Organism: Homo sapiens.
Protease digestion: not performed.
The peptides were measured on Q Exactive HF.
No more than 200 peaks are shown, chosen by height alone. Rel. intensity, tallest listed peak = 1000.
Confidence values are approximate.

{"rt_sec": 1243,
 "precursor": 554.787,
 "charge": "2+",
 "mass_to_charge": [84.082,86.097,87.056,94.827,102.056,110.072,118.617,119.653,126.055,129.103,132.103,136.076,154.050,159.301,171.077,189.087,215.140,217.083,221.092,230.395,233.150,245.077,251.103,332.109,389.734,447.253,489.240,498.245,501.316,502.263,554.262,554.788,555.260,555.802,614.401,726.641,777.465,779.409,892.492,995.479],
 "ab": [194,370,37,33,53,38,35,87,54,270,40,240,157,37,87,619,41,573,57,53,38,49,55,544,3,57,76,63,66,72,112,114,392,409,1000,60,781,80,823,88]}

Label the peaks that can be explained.
ion	m/z
y1	132.10
y2	233.15
y5	614.40
y6	777.47
y7	892.49
b2	217.08
b3	332.11
b8++	489.24
y2-H2O	215.14
y8-H2O++	502.26
a2	189.09
precursor++	554.79
internal ED	245.08
imm K-NH3	84.08
imm L/I	86.10
imm E	102.06
imm Y	136.08

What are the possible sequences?
SEDYPRKTI (secure, 99%)

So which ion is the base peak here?
The ion observed at m/z 614.401 is y5. It represents the last 5 residues (PRKTI), charge 1+.

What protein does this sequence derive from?
Desmoglein-2 (DSG2, Q14126), residues 473 to 481.

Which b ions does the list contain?
b2, b3 and b8.